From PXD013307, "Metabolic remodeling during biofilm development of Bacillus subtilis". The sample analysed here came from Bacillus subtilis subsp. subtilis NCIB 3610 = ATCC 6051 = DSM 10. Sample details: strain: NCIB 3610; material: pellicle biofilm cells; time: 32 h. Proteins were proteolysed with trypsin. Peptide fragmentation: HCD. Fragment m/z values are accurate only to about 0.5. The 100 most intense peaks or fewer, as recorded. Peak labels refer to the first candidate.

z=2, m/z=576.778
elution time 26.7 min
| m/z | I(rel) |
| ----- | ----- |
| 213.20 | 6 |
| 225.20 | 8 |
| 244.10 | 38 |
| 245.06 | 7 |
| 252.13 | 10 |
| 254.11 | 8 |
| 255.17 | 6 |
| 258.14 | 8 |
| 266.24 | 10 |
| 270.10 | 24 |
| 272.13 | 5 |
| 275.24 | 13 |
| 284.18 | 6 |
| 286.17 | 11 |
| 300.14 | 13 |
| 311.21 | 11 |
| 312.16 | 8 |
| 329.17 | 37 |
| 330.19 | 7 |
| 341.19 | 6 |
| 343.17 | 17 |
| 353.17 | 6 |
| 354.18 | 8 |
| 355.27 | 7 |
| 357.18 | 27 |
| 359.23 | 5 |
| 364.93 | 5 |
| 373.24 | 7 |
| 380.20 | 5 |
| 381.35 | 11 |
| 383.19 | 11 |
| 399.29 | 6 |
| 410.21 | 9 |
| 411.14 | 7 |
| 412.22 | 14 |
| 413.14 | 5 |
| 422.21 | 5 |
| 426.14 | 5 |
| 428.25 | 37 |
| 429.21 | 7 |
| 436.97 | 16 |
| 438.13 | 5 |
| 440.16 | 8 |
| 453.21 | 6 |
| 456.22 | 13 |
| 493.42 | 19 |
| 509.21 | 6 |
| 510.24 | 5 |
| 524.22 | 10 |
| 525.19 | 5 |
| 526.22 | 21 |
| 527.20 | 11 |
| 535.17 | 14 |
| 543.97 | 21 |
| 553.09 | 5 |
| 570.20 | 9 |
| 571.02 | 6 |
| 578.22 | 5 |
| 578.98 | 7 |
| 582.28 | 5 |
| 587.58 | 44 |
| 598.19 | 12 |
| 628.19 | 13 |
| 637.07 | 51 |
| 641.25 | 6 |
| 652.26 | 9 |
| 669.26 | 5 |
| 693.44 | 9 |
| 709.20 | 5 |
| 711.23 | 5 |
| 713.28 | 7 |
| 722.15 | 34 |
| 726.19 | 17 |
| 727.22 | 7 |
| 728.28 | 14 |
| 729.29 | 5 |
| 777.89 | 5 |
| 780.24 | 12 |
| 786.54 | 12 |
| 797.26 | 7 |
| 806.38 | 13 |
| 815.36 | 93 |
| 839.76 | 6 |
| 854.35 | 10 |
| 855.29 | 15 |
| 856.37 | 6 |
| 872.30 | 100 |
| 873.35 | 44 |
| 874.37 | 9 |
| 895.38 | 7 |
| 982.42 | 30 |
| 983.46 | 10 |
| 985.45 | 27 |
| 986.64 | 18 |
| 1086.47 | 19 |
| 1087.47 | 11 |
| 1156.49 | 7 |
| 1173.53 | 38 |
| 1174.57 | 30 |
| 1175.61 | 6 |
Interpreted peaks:
453.21 y3 +FMR
524.22 y4 +A
652.26 y5 +Q
780.24 y6 +Q
895.38 y7 +D
982.42 y8 +S
258.14 b3 +AVS
373.24 b4 +D
983.46 y8 iso1
Likeliest peptide: AVSDQQAFMR, 0.90
Modified residues: none | Molecular formula: C48H77N15O16S | Calculated monoisotopic mass: 1151.5393 Da | Intensity explained: 7% | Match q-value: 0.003